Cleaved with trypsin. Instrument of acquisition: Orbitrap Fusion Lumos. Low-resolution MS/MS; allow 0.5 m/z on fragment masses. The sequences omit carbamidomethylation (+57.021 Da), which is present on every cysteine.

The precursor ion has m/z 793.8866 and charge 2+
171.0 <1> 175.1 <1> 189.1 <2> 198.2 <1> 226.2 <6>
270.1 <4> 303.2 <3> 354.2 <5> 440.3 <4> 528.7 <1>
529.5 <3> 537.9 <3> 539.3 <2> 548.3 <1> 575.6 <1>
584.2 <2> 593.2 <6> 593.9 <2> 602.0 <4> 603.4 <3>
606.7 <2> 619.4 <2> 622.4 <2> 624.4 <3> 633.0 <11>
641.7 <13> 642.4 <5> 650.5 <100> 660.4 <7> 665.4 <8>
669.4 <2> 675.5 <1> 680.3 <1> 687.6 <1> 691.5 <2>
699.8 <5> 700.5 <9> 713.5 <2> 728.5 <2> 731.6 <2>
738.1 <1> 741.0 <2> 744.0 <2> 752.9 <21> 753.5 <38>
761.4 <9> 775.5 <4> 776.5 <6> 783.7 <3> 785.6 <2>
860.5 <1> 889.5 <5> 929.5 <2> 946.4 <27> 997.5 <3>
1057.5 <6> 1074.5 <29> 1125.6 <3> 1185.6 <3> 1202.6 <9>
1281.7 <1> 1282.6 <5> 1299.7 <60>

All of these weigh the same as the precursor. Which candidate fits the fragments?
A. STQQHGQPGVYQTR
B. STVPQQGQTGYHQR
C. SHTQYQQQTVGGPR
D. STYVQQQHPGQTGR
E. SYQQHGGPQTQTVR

Which one? B, STVPQQGQTGYHQR. Matched b and y fragment ions: 3 for A, 18 for B, 1 for C, 5 for D and 2 for E.

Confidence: very high, 99%
Labelled peaks: 175.1 (y1), 303.2 (y2), 440.3 (y3), 603.4 (y4), 660.4 (y5), 761.4 (y6), 889.5 (y7), 946.4 (y8), 1074.5 (y9), 537.9 (y9^2), 1202.6 (y10), 602.0 (y10^2), 1299.7 (y11), 650.5 (y11^2), 189.1 (b2), 642.4 (y5-18), 1057.5 (y9-17), 1185.6 (y10-17), 1281.7 (y11-18), 1282.6 (y11-17), 270.1 (b3-18), 624.4 (b6-17)